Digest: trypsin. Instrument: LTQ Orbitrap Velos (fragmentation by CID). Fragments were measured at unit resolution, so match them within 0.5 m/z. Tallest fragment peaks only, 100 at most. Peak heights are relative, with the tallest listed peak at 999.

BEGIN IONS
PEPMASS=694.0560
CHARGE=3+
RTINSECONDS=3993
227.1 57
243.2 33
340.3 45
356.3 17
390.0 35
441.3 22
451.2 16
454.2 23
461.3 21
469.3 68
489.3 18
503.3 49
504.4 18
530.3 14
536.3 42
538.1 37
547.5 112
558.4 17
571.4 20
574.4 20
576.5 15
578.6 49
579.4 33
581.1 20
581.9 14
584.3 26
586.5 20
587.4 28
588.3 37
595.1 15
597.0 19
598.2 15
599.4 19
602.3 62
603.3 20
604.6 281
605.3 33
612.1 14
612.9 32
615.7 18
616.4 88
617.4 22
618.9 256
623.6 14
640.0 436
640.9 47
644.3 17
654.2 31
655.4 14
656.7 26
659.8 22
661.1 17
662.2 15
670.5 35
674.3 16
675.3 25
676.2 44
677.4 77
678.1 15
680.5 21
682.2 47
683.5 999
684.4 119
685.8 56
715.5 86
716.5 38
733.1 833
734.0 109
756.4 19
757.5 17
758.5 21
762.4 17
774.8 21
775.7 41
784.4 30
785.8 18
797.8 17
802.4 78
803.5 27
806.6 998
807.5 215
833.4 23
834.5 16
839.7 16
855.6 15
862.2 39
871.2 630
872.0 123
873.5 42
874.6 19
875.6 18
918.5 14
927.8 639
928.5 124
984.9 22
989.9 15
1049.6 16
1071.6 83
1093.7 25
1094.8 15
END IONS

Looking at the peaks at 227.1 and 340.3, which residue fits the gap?
Spacing 113.2 -> leucine or isoleucine (L/I), residue mass 113.1.

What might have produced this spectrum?
LLLEFVSANPTGALSIAHAR
ID confidence: very high, 99%
Alternative assignments: none in contention

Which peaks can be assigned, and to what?
y14^2+	683.5
y16^2+	806.6
y15^2+	733.1
y18^2+	927.8
y17^2+	871.2
y13^2+	640.0
y12^2+	604.6
y18^3+	618.9
y11^2+	547.5
b5	616.4
b6	715.5
b4	469.3
b2	227.1
b3	340.3
b8	873.5
b6 isotope	716.5
b7-H2O	784.4
y11	1093.7
y4	454.2
b5 isotope	617.4
b8 isotope	874.6
y11 isotope	1094.8

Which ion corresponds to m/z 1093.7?
Peak at m/z 1093.7, assigned y11: the last 11 residues (PTGALSIAHAR), charge 1+.

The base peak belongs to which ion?
The annotation at m/z 683.5 is y14^2+, which stands for the last 14 residues (SANPTGALSIAHAR), charge 2+.

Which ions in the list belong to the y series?
y4, y11, y12, y13, y14, y15, y16, y17 and y18.

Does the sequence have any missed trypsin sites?
There are none.